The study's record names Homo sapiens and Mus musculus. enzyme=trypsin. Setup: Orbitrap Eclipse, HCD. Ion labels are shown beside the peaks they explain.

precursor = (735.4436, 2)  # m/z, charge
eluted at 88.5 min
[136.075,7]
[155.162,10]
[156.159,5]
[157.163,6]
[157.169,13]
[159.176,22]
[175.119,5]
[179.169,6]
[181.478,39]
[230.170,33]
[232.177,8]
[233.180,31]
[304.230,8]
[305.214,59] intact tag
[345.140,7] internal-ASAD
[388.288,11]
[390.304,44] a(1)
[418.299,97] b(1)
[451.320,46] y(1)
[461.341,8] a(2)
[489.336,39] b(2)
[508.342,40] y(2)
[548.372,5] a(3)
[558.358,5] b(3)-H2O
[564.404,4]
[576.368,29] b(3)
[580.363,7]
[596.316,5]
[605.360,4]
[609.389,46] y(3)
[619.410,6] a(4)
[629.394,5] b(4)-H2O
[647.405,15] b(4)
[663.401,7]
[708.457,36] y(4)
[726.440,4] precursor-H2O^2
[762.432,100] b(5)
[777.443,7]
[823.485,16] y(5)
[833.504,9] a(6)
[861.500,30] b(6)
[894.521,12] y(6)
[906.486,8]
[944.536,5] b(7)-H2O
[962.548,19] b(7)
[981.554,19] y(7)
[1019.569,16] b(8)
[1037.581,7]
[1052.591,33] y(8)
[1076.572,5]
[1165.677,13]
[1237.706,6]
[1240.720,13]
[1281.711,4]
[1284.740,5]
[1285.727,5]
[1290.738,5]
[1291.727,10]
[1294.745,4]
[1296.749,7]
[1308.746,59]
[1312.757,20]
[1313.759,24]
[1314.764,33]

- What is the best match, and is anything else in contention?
  [TMTpro]-LASADVTGK[TMTpro] [0.99]

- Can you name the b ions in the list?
  b1, b2, b3, b4, b5, b6, b7 and b8.

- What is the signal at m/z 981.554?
  The identity of the m/z 981.554 peak is y(7): the last 7 residues (SADVTGK), charge 1+.

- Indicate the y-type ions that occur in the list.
  y1, y2, y3, y4, y5, y6, y7 and y8.